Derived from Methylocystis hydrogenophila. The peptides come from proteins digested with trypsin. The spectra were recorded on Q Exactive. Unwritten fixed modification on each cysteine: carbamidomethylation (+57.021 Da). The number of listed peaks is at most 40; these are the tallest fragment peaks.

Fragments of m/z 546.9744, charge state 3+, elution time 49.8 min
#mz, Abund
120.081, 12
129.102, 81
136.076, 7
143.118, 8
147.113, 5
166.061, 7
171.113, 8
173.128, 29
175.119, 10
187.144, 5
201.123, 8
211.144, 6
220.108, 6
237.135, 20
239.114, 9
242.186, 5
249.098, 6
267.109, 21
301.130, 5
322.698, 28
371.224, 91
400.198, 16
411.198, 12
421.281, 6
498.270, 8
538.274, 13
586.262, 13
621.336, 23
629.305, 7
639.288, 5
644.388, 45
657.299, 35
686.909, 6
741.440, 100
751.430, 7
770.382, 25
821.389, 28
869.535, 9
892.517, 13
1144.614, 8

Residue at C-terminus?
R (arginine).

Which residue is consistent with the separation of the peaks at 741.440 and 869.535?
Gap 128.095: lysine (K), residue mass 128.095.

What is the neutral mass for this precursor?
1637.901 Da = 3 × (m/z − 1.00728).

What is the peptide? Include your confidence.
HETFAALKPPFKPR
Estimated confidence: very strong

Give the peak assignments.
- imm(F), 120.081
- y1, 175.119
- a2, 239.114
- int. LK, 242.186
- b2-H2O, 249.098
- b2, 267.109
- y5(2+), 322.698
- y6(2+), 371.224
- b9(2+), 498.270
- b5, 586.262
- a6, 629.305
- b6-H2O, 639.288
- y5, 644.388
- b6, 657.299
- y12(2+), 686.909
- y6, 741.440
- y13(2+), 751.430
- b7, 770.382
- y7, 869.535

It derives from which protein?
Aldehyde dehydrogenase (EHO51_00935, A0A3G8M0J4, Methylocystis rosea), residues 4 to 17.

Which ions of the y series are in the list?
y1, y5, y6, y7, y12 and y13.

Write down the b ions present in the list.
b2, b5, b6, b7 and b9.

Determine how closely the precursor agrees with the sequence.
Since the calculated m/z is 546.9753, the error works out to -1.7 ppm.